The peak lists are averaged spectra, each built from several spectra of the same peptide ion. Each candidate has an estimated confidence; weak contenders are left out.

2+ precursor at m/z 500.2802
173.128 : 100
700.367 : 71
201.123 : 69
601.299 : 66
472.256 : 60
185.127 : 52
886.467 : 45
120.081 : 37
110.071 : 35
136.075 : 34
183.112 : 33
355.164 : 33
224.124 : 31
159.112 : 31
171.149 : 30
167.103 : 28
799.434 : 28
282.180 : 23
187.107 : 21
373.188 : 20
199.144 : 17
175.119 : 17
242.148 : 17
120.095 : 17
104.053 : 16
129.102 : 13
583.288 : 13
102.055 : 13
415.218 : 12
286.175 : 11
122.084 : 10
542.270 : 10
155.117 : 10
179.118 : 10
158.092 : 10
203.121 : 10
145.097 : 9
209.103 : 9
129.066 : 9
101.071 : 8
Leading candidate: ISVVEVMGR[+10.0083]
How sure: very strong
Intensity explained: 69%; Bond coverage: 8 of 8; Source protein: ATP-dependent 6-phosphofructokinase isozyme 1 (pfkA, P0A796); Residues: 164-172; Order not fixed by the main ion series: none
Annotation:
| m/z | ion |
|---|---|
| 102.055 | imm E |
| 104.053 | imm M |
| 159.112 | internal SV-CO |
| 171.149 | internal VV-CO |
| 173.128 | a_2+ |
| 183.112 | b_2-H2O+ |
| 185.127 | y_1+ |
| 187.107 | internal SV |
| 199.144 | internal VV |
| 201.123 | b_2+ |
| 242.148 | y_2+ |
| 282.180 | b_3-H2O+ |
| 286.175 | internal SVV |
| 373.188 | y_3+ |
| 415.218 | internal SVVE |
| 472.256 | y_4+ |
| 583.288 | y_5-H2O+ |
| 601.299 | y_5+ |
| 700.367 | y_6+ |
| 799.434 | y_7+ |
| 886.467 | y_8+ |

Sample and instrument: Species: Escherichia coli. The peptide ions were fragmented by HCD.